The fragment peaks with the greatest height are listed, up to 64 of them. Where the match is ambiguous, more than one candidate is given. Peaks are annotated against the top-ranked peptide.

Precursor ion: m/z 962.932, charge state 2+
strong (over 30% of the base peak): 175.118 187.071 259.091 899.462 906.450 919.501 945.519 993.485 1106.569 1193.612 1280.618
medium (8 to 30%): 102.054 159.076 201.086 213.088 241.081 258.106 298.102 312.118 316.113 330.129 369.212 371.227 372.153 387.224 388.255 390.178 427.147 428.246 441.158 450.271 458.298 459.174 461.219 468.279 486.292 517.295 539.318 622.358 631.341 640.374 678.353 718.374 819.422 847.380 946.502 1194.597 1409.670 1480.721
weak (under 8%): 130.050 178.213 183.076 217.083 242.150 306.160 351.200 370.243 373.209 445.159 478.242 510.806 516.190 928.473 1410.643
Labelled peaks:
  388.26 y3 +QLK
  517.30 y4 +E
  631.34 y5 +N
  718.37 y6 +S
  819.42 y7 +T
  906.45 y8 +S
  993.49 y9 +S
  1106.57 y10 +I
  1193.61 y11 +S
  1280.62 y12 +S
  1409.67 y13 +E
  1480.72 y14 +A
  187.07 b2 +GE
  316.11 b3 +E
  445.16 b4 +E
  516.19 b5 +A
  370.24 y3-H2O
  371.23 y3-NH3
  298.10 b3-H2O
  427.15 b4-H2O
  159.08 a2
  183.08 internal EA-H2O
  201.09 internal EA
  217.08 internal ES
  241.08 internal EE-H2O
  242.15 internal QL
  258.11 internal EQ
  259.09 internal EE
  312.12 internal EEA-H2O
  330.13 internal EEA
  372.15 internal NEQ
  459.17 internal EEEA
  102.05 imm E
Possible peptides:
- GEEEAESSISSTSNEQLK (99%)
Modified residues: none; Theoretical neutral mass: 1923.8545 Da; Share of listed intensity explained: 57%; Backbone bonds with an ion: 14 of 17; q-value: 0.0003; Precursor neutral mass: 1923.849 Da

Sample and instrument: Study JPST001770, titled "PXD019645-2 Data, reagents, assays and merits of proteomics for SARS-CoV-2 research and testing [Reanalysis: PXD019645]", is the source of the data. The enzyme used for digestion was trypsin. Data were collected on Orbitrap Fusion Lumos.